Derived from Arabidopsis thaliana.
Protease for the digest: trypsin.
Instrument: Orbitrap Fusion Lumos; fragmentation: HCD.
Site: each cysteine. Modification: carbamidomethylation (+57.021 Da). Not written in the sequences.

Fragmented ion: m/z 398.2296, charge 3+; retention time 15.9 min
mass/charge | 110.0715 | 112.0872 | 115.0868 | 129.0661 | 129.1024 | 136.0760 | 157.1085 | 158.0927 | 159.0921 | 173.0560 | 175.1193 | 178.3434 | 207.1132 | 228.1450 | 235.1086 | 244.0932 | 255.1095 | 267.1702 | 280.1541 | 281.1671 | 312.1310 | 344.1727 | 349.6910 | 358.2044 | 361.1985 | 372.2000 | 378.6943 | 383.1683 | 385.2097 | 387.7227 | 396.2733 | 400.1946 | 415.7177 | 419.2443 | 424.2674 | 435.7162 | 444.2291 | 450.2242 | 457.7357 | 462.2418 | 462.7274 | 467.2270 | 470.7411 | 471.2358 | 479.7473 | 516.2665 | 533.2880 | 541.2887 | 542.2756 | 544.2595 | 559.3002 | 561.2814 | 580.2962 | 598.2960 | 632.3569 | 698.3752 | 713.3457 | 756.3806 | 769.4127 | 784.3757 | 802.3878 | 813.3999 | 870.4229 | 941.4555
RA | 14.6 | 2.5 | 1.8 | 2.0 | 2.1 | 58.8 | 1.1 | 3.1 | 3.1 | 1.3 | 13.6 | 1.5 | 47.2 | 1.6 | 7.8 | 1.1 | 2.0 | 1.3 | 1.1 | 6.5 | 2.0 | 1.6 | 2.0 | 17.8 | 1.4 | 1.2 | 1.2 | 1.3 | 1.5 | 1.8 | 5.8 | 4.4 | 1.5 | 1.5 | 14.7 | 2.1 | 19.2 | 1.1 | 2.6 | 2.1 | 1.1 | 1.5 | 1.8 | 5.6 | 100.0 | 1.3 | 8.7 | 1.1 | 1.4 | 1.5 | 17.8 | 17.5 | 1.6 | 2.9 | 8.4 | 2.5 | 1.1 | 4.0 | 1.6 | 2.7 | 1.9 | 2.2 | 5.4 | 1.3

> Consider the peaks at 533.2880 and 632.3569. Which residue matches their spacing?
With a residue mass of 99.0684, valine (V) matches the gap of 99.0689.

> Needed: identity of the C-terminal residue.
Residue: arginine (R).

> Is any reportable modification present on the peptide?
No, there is none to report.

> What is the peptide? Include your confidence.
RAPVHVNLMR
Assignment confidence: 99%

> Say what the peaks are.
424.2674 = b4, 110.0715 = immonium H, 175.1193 = y1, 533.2880 = y4, 632.3569 = y5, 281.1671 = b5²⁺, 396.2733 = a4, 158.0927 = y1-NH3, 112.0872 = immonium R-NH3, 387.7227 = b7²⁺, 769.4127 = y6, 228.1450 = b2, 385.2097 = y6²⁺, 419.2443 = y3, 157.1085 = y1-H2O

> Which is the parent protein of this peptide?
Plant UBX domain-containing protein 3 (PUX3, Q9SUG6), residues 162 to 171 (other genes whose proteins hold it: 5).

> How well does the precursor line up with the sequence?
Error +0.9 ppm vs. calculated m/z 398.2292.

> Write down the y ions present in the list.
y1, y3, y4, y5 and y6.